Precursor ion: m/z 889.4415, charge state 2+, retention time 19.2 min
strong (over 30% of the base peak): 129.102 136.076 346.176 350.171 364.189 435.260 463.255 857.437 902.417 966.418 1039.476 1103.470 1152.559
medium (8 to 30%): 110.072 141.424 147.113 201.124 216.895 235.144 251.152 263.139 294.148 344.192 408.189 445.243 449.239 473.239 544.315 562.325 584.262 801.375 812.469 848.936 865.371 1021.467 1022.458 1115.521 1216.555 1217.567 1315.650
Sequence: LSYVVLHTEAQENM(ox)K (confidence 99%)
Molecular formula: C77H124N20O26S
Calculated mass: 1776.8716 Da
Error: -1.8 ppm
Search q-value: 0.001
From protein: GOLD domain-containing protein (H312_01262, A0A059F2F6)
Residues: 66-80
Taxon: Anncaliia algerae
Measured neutral mass: 1776.868 Da
Order not shown by the fragments: L1-S2, E9-E12
Ion assignments:
- y1, 147.11
- y2, 294.15
- y3, 408.19
- y7, 865.37
- y8, 966.42
- y9, 1103.47
- y10, 1216.56
- y11, 1315.65
- b2, 201.12
- b3, 364.19
- b4, 463.26
- b5, 562.33
- b7, 812.47
- y1-H2O, 129.10
- y3-CH4SO, 344.19
- y7-CH4SO, 801.38
- y8-CH4SO, 902.42
- y9-CH4SO, 1039.48
- y10-CH4SO, 1152.56
- b3-H2O, 346.18
- b4-H2O, 445.24
- b5-H2O, 544.32
- a4, 435.26
- internal-YV-CO, 235.14
- internal-LH, 251.15
- internal-YV, 263.14
- internal-SYV, 350.17
- internal-SYVV, 449.24
- imm. H, 110.07
- imm. Y, 136.08

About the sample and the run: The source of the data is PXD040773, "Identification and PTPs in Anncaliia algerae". The biological source of the sample is Anncaliia algerae. Spores germinated 2 h at 20 °C; polar tubes sonicated and purified by centrifugation; proteins extracted (total SDS/DTT, SDS, or sequential SDS then DTT), trypsin digested; nano-LC C18, Q Exactive HF-X, data-dependent acquisition, Mascot search. Experimental condition: material: purified polar tubes from germinated spores; extract: 2.5% SDS extract. The proteins were cleaved with trypsin. Precursor fragmentation: HCD.